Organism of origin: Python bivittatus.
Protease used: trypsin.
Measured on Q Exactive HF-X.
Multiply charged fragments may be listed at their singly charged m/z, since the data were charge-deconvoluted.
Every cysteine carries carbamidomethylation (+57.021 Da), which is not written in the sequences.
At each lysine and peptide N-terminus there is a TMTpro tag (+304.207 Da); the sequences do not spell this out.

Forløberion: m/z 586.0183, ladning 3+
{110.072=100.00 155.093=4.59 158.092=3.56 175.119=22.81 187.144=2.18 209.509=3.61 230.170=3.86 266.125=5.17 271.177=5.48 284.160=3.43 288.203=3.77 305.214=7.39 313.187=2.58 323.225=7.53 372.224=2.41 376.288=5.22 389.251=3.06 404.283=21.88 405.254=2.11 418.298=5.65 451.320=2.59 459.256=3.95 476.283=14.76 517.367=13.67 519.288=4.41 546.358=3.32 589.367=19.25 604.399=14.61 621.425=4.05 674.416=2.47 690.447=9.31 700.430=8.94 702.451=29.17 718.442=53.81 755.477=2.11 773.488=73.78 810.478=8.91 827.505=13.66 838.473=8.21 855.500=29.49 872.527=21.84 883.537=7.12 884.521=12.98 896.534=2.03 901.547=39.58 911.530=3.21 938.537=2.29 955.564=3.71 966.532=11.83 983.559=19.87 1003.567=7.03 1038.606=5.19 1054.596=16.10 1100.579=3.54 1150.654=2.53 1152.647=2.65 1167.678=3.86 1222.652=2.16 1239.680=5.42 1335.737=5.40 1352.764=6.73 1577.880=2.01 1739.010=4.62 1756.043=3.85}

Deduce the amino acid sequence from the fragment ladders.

Precursor record: m/z 586.0183 | charge 3+ | neutral mass 1755.033 Da.

Starting from water plus a proton (19.018), the y series reads from the C-terminus:
y1 175.119: +156.101 = R
y2 288.203: +113.084 = L/I
y3 389.251: +101.048 = T
y4 476.283: +87.032 = S
y5 589.367: +113.084 = L/I
y6 702.451: +113.084 = L/I
y7 773.488: +71.037 = A
y8 901.547: +128.059 = Q
y9 1038.606: +137.059 = H
y10 1152.647: +114.041 = N
y11 1239.680: +87.033 = S
y12 1352.764: +113.084 = L/I
What is left from the last y ion to MH+: 403.28 = V with the terminal +304.21

b ladder, read from the N-terminal end, beginning with a proton (1.007):
b1 404.283: +403.276 = V with the terminal +304.21
b2 517.367: +113.084 = L/I
b3 604.399: +87.032 = S
b4 718.442: +114.043 = N
b5 855.500: +137.058 = H
b6 983.559: +128.059 = Q
b7 1054.596: +71.037 = A
b8 1167.678: +113.082 = L/I

The peptide comes out as VLSNHQALLSTIR, calculated mass 1755.033 Da. The ladders do not distinguish L from I.

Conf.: near certain, 99%
Peaks accounted for:
mz,ion
110.07,imm. H
158.09,y1-NH3
175.12,y1
266.13,internal-HQ
271.18,y2-NH3
288.20,y2
305.21,cleaved tag
313.19,internal-QAL
372.22,y3-NH3
376.29,a1
389.25,y3
404.28,b1
459.26,y4-NH3
476.28,y4
517.37,b2
519.29,b7-NH3 2+
589.37,y5
604.40,b3
690.45,a4
700.43,b4-H2O
702.45,y6
718.44,b4
755.48,y7-H2O
773.49,y7
827.51,a5
838.47,b5-NH3
855.50,b5
883.54,y8-H2O
884.52,y8-NH3
901.55,y8
955.56,a6
966.53,b6-NH3
983.56,b6
1038.61,y9
1054.60,b7
1150.65,b8-NH3
1152.65,y10
1167.68,b8
1222.65,y11-NH3
1239.68,y11
1335.74,y12-NH3
1352.76,y12
1756.04,precursor